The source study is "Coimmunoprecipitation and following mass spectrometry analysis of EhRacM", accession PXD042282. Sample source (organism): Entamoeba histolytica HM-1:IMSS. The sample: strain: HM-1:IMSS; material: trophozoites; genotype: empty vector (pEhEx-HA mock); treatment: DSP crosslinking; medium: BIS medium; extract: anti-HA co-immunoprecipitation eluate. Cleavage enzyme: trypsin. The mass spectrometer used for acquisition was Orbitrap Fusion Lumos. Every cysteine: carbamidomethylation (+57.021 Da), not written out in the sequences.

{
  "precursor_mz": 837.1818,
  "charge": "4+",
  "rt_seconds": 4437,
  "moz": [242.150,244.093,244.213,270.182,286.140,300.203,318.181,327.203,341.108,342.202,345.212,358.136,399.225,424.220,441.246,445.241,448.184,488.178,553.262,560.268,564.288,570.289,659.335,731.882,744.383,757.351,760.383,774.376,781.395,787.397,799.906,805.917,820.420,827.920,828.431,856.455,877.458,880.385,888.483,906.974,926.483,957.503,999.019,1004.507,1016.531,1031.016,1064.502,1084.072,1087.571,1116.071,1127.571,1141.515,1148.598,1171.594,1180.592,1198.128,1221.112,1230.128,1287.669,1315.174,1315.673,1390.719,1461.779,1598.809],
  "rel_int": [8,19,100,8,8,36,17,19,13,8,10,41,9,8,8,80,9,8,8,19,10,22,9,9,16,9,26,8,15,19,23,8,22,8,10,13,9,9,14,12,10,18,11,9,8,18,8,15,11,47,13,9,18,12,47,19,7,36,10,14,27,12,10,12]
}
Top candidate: VINNEFGIVEGLM[+15.9949]TTIHATTATQKTVDGPSGK
ID confidence: very high, 99%
Next best: none in contention
PTMs: oxidation on M13; Calculated mass: 3344.6922 Da; Matched intensity: 71%; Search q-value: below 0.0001; Species: Entamoeba histolytica; Residues the ladder does not order: V1-N3, H17-A18, T19-T22, G28-K32
Interpreted peaks:
m/z 445.241: y5
m/z 560.268: y6
m/z 659.335: y7
m/z 760.383: y8
m/z 888.483: y9
m/z 1016.531: y10
m/z 1390.719: y14
m/z 1598.809: y16
m/z 799.906: y16++
m/z 856.455: y17++
m/z 906.974: y18++
m/z 957.503: y19++
m/z 1031.016: y20++
m/z 1087.571: y21++
m/z 1116.071: y22++
m/z 744.383: y22+++
m/z 1180.592: y23++
m/z 787.397: y23+++
m/z 1230.128: y24++
m/z 820.420: y24+++
m/z 1315.174: y26++
m/z 327.203: b3
m/z 441.246: b4
m/z 570.289: b5
m/z 774.376: b7
m/z 1171.594: y12-NH3
m/z 999.019: y20-CH4SO++
m/z 1084.072: y22-CH4SO++
m/z 1148.598: y23-CH4SO++
m/z 1198.128: y24-CH4SO++
m/z 424.220: b4-NH3
m/z 553.262: b5-NH3
m/z 757.351: b7-NH3
m/z 1221.112: b23-NH3++
m/z 244.093: int. NE
m/z 270.182: int. GIV
m/z 286.140: int. VEG
m/z 318.181: int. FGI
m/z 342.202: int. IVE
m/z 358.136: int. NNE
m/z 399.225: int. GIVE
m/z 448.184: int. NEFG
m/z 1315.673: y26++ 13C